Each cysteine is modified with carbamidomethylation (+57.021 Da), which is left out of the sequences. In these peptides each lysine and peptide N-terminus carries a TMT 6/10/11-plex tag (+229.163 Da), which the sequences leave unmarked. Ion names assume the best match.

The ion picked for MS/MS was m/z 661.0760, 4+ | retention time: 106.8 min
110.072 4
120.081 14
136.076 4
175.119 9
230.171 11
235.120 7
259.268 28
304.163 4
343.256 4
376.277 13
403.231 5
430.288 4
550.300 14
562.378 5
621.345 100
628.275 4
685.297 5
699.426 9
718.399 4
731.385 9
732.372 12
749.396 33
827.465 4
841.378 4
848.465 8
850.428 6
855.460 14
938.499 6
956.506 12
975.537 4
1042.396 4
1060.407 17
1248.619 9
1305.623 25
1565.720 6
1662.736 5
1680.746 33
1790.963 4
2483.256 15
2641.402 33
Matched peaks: {"175.119": "y1", "304.163": "y2", "403.231": "y3", "550.300": "y4", "749.396": "y6", "848.465": "y7", "343.256": "b1", "621.345": "b3", "718.399": "b4", "855.460": "b5", "956.506": "b6", "1248.619": "b8", "1565.720": "b11", "1680.746": "b12", "731.385": "y6-H2O", "732.372": "y6-NH3", "938.499": "b6-H2O", "1662.736": "b12-H2O", "827.465": "a5", "235.120": "int. PH", "628.275": "int. PHTYE", "685.297": "int. PHTYEG", "110.072": "imm. H", "120.081": "imm. F", "136.076": "imm. Y", "230.171": "intact tag"}
Suggested sequence: IYDPHTYEGMEDLVQAFVER
Assignment confidence: secure
Formula: C116[13C]4H178N27[15N]O37S
Calculated monoisotopic mass: 2640.2733 Da
Precursor error: +0.6 ppm
Bonds covered: 14 of 19
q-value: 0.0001
Species: Bacillus subtilis
Residues the ladder does not order: Y2-D3, Y7-E8, G9-E11, Q15-A16

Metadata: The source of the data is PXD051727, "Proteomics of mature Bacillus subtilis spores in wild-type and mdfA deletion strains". The sample under study is from Bacillus subtilis PY79. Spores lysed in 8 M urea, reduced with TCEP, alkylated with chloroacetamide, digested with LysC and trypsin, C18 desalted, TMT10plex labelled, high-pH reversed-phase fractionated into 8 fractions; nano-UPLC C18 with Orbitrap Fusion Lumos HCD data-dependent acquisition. The sample: strain: PY79; material: mature spores; extract: high pH reversed-phase peptide fraction; fraction: 4. Enzymatic digestion was performed using trypsin.